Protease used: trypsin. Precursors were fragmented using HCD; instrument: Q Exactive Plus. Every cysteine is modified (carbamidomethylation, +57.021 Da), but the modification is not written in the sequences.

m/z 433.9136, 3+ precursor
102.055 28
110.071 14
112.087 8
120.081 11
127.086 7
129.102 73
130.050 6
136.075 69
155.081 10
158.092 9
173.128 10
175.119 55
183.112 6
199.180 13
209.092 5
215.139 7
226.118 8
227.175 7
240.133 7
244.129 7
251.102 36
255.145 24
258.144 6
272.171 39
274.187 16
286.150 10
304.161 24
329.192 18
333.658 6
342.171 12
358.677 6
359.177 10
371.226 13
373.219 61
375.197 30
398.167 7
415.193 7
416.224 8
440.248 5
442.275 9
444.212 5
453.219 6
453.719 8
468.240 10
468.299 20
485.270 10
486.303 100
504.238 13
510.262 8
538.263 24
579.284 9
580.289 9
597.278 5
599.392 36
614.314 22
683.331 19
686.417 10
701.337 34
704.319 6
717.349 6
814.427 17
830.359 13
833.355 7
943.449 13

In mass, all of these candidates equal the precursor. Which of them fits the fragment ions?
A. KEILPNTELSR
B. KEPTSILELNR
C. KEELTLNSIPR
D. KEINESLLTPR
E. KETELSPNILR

Selected: D, KEINESLLTPR. Counting the matched b and y ions gives 3 for A, 2 for B, 3 for C, 12 for D and 2 for E.

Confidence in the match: confident, 99%
Interpreted peaks: {"y4": 486.30, "y3": 373.22, "y1": 175.12, "y2": 272.17, "y5": 599.39, "b6": 701.34, "imm. E": 102.06, "y2-NH3": 255.15, "b5": 614.31, "b6-H2O": 683.33, "b7": 814.43, "b3": 371.23, "internal-LL-CO": 199.18, "b6-H2O(2+)": 342.17, "y6": 686.42, "b4-NH3": 468.24, "b4": 485.27, "y1-NH3": 158.09, "imm. R-NH3": 112.09, "internal-LT": 215.14, "internal-LL": 227.18, "b2-H2O": 240.13, "b2": 258.14}